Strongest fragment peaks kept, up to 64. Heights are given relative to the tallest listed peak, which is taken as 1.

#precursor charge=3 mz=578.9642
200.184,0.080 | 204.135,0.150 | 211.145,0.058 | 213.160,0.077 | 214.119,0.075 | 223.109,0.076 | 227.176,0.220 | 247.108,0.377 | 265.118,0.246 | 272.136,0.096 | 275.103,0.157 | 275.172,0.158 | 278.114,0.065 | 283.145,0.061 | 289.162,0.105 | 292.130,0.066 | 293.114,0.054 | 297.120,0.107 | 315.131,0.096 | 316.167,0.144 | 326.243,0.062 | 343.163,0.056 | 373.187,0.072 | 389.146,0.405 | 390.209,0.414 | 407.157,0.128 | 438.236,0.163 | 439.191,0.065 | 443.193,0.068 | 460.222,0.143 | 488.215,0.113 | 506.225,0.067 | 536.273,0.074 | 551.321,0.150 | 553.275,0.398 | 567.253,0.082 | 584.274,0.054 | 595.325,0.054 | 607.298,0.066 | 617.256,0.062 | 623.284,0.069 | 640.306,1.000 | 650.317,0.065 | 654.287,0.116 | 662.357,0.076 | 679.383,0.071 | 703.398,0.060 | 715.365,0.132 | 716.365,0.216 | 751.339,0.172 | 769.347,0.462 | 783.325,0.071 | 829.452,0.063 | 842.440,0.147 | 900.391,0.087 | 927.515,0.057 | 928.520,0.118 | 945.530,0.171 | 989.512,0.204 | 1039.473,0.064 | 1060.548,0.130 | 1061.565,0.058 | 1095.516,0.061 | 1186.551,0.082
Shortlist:
#1 GAPPIIFAEDEEYKR, 90%
Modifications: none
Monoisotopic mass: 1733.8625 Da
Error: +4.8 ppm
Intensity explained: 5%
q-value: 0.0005
Protein: acetyl-CoA C-acetyltransferase (LOC113515869, A0A6J1WLX9)
Position in protein: 236-250
Species: Galleria mellonella
Measured neutral mass: 1733.871 Da
Residues whose order the peaks leave open: G1-A2, P3-I5, A8-E11, E12-R15
Identified fragments: y(4)-H2O++ = 289.162, y(13)+++ = 536.273, y(4) = 595.325, y(10)++ = 650.317, y(8) = 1039.473, y(9) = 1186.551

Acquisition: Taxon: Galleria mellonella. Saliva diluted in Tris-Cl/NaCl/DTT/glycerol buffer; tryptic peptides separated on Easy-nLC 1000 with PepMap C18 (15 cm), 60 min gradient; Q Exactive HF, data-dependent top-15 HCD, positive mode; Sequest/Proteome Discoverer search. Conditions of this sample: material: saliva; time: larva; medium: beeswax. enzyme=trypsin. Spectrometer: Q Exactive HF.